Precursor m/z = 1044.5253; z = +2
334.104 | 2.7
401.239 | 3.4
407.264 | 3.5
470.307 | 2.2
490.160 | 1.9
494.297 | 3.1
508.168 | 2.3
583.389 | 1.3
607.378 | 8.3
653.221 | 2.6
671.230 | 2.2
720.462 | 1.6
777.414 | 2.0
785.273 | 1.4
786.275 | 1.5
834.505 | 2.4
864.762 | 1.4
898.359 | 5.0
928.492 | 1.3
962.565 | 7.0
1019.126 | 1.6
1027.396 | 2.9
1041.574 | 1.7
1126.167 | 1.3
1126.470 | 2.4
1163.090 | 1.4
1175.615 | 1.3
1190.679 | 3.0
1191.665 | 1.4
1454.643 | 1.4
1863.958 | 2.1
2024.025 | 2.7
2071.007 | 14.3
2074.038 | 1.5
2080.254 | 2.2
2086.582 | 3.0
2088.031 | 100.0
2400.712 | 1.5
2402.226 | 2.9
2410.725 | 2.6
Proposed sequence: M[Oxidation]ADSSYNLEVQNILSFLK, strong
PTMs: oxidation on M1
Formula: C92H146N22O31S
Monoisotopic mass: 2087.0245 Da
Intensity explained: 73%
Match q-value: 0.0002
Source protein: Fermitin family homolog 2 (Fermt2, Q8CIB5)
Position in protein: 480-497
Precursor neutral mass: 2087.036 Da
Specificity: one end was not made by the enzyme
Order not fixed by the main ion series: M1-D3, F16-K18
Fragment annotation: 334.104 b3, 407.264 y3, 490.160 b5-18, 494.297 y4, 508.168 b5, 607.378 y5, 653.221 b6-18, 671.230 b6, 720.462 y6, 785.273 b7, 834.505 y7, 898.359 b8, 962.565 y8, 1027.396 b9, 1126.470 b10, 1190.679 y10, 2088.031 parent

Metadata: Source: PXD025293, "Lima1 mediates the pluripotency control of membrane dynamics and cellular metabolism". The sample material stems from Mus musculus. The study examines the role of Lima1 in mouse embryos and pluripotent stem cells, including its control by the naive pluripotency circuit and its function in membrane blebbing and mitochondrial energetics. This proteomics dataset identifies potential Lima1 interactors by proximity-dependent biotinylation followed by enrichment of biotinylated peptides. Sample conditions: treatment: proximity-dependent biotinylation of Lima1 interactors; extract: anti-biotin antibody enrichment of biotinylated peptides. Peptides were generated by digestion with trypsin. Analysis was carried out on timsTOF Pro. Processing: isotope clusters collapsed and converted to charge 1; other peaks left as measured.